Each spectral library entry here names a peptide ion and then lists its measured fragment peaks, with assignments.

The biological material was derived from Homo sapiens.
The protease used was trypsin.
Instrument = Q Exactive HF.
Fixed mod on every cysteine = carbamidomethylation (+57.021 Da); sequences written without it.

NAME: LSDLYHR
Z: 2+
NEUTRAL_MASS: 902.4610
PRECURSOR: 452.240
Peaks
101.072[9],104.053[17],110.072[43] = imm. H,120.081[52],125.944[8],128.107[35],129.102[100],130.086[47],136.076[17] = imm. Y,143.119[11],
147.113[64],158.092[9] = y1-NH3,167.191[7],169.976[8],173.129[57] = a2,175.119[92] = y1,181.097[56],186.973[8],187.145[53],197.129[12],
201.087[9],201.123[30] = b2,209.093[29],215.139[36],243.134[11],267.151[9],291.166[12],294.667[14] = y4++,298.141[11] = b3-H2O,312.180[12] = y2,
324.153[8],340.132[28],359.461[8],404.253[13],418.265[47],475.242[42] = y3,529.302[13],533.304[13],546.325[16],588.327[59] = y4,
647.348[29],677.363[14],703.350[63] = y5,790.383[91] = y6,807.768[9]
Assignment confidence: 99%

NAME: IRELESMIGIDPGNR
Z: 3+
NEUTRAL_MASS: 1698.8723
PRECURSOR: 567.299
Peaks
102.056[2] = imm. E,104.054[8] = imm. M,110.639[2],120.081[4],129.103[8],136.076[4],143.118[8] = int(IG-CO),171.113[3] = int(IG),175.119[12] = y1,178.222[2],
199.180[29],215.139[3] = int(EL-CO),219.007[2],222.121[7] = y4++,227.175[13],229.064[2],243.135[2] = int(EL),253.071[2],258.719[2],265.118[2],
346.182[2] = y3,356.217[3],364.702[2] = b6++,383.707[2],384.189[4],401.215[15],406.197[3],426.214[3] = y4-NH3,443.236[100] = y4,500.285[4],
558.258[7] = y5,613.366[7],641.362[7] = b5,710.381[9] = b6-H2O,728.379[33] = y7,729.374[3],773.999[2],776.434[4],777.443[14],831.444[15] = a7,
832.438[3],841.440[3] = y8,859.288[2],859.439[28] = b7,860.429[4],889.461[2],905.466[9],906.475[32],944.524[3] = a8,972.510[2] = b8,
1019.547[3],1029.529[12] = b9
Assignment confidence: 98%

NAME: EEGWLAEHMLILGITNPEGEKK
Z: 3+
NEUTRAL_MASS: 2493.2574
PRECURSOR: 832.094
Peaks
104.053[11] = imm. M,110.071[25] = imm. H,129.102[28] = y1-H2O,143.118[26] = int(LG-CO),159.091[37] = imm. W,171.113[7] = int(LG),183.149[7],199.180[18] = int(LI-CO),211.143[13],227.175[7] = int(LI),
231.097[41] = a2,241.082[37] = b2-H2O,244.108[21] = int(GW),259.092[20] = b2,275.207[20] = y2,284.124[12] = int(PEG),284.197[7] = int(ILG),316.114[14] = b3,338.145[11] = int(AEH),413.168[21] = int(PEGE),
451.228[13] = int(LAEH),456.185[40],461.273[30] = y4,469.187[14] = int(AEHM),474.194[12],484.181[32] = b4-H2O,541.265[25],582.270[33],584.772[13],687.367[98] = y6,
695.353[29],772.939[7],773.440[16],801.405[32] = y7,808.436[15],829.986[11],902.455[69] = y8,932.464[18],934.402[17] = b8-H2O,952.419[11] = b8,
997.038[16] = y18++,1001.529[12],1002.030[16],1014.989[12],1015.523[30] = y9,1045.555[11],1051.523[12],1055.528[12] = y10-NH3,1064.027[8],1064.515[17],
1065.445[35] = b9-H2O,1072.559[100] = y10,1083.456[20] = b9,1118.580[11] = y20++,1178.532[38] = b10-H2O,1179.516[13],1185.649[53] = y11,1196.531[40] = b10,1291.606[19] = b11-H2O,1292.628[9],
1298.716[16] = y12,1309.624[25] = b11,1411.803[14] = y13,1479.726[7] = b13
Assignment confidence: 99%